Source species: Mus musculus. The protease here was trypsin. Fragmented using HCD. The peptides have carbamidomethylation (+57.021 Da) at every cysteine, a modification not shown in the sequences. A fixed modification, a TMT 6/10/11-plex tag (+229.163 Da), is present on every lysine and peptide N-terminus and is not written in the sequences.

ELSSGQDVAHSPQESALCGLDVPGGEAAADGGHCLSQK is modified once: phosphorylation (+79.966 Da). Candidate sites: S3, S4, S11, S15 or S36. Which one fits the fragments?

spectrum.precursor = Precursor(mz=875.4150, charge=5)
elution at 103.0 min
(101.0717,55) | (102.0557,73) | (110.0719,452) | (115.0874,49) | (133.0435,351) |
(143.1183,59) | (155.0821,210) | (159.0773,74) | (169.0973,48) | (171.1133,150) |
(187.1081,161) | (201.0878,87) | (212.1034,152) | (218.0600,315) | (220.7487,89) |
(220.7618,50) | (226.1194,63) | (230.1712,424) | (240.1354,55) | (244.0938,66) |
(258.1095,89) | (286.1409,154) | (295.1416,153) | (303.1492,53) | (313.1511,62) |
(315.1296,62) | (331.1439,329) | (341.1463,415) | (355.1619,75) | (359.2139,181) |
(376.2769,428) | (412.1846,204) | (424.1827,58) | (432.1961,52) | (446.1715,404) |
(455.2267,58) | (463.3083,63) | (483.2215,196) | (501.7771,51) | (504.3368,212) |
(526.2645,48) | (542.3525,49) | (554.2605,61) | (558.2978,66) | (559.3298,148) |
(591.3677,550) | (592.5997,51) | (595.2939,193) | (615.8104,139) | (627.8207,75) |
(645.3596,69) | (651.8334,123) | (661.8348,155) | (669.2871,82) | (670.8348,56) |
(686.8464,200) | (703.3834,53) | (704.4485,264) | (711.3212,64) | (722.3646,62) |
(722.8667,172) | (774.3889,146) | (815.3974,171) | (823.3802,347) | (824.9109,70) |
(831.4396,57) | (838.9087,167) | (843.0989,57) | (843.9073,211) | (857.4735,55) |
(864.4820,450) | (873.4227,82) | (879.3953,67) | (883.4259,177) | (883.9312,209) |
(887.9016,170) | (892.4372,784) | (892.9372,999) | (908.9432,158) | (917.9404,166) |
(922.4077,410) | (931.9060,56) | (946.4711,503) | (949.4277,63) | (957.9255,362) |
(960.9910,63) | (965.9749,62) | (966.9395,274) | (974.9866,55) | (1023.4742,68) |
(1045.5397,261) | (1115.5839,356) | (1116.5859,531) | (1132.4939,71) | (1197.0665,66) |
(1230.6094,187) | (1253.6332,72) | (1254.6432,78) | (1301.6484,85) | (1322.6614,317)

The modification sits at S11, so the peptide is ELSSGQDVAHS[+79.9663]PQESALCGLDVPGGEAAADGGHCLSQK. Fits S11, not S15: b13 2+ at 823.3802 and b14 2+ at 887.9016. Checked against b7 at 946.4711, b8 at 1045.5397 and b9 at 1116.5859: S11 fits, no fit for S4. Compatible with b7 at 946.4711, b8 at 1045.5397 and b9 at 1116.5859: S11. Not compatible: S3.

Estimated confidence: confident, 99%
Peak identities:
| m/z | ion |
|---|---|
| 376.2769 | y1 |
| 504.3368 | y2 |
| 591.3677 | y3 |
| 704.4485 | y4 |
| 864.4820 | y5 |
| 1115.5839 | y8 |
| 558.2978 | y8 2+ |
| 1230.6094 | y9 |
| 615.8104 | y9 2+ |
| 1301.6484 | y10 |
| 686.8464 | y11 2+ |
| 722.3646 | y12 2+ |
| 815.3974 | y14 2+ |
| 843.9073 | y15 2+ |
| 892.4372 | y16 2+ |
| 595.2939 | y16 3+ |
| 359.2139 | b1 |
| 559.3298 | b3 |
| 703.3834 | b5 |
| 831.4396 | b6 |
| 946.4711 | b7 |
| 1045.5397 | b8 |
| 1116.5859 | b9 |
| 1253.6332 | b10 |
| 823.3802 | b13 2+ |
| 887.9016 | b14 2+ |
| 966.9395 | b16 2+ |
| 1023.4742 | b17 2+ |
| 883.4259 | y16-H2O 2+ |
| 1322.6614 | b11-H3PO4 |
| 661.8348 | b11-H3PO4 2+ |
| 774.3889 | b13-H3PO4 2+ |
| 838.9087 | b14-H3PO4 2+ |
| 922.4077 | b15-H2O 2+ |
| 917.9404 | b16-H3PO4 2+ |
| 957.9255 | b16-H2O 2+ |
| 1197.0665 | b21-H3PO4 2+ |
| 143.1183 | int. VA-CO |
| 155.0821 | int. PG |
| 159.0773 | int. SA |
| 171.1133 | int. VA |
| 201.0878 | int. EA |
| 212.1034 | int. PGG |
| 218.0600 | int. CG |
| 226.1194 | int. PQ |
| 244.0938 | int. QD |
| 258.1095 | int. QE |
| 286.1409 | int. DVA |
| 315.1296 | int. GGEA |
| 331.1439 | int. LCG |
| 341.1463 | int. PGGE |
| 355.1619 | int. PQE |
| 412.1846 | int. PGGEA |
| 446.1715 | int. CGLD |
| 483.2215 | int. PGGEAA |
| 101.0717 | imm(Q) |
| 102.0557 | imm(E) |
| 110.0719 | imm(H) |
| 133.0435 | imm(C(cam)) |
| 230.1712 | intact tag |
| 883.9312 | y16-H2O 2+ isotope |
| 892.9372 | y16 2+ isotope |
| 1254.6432 | b10 isotope |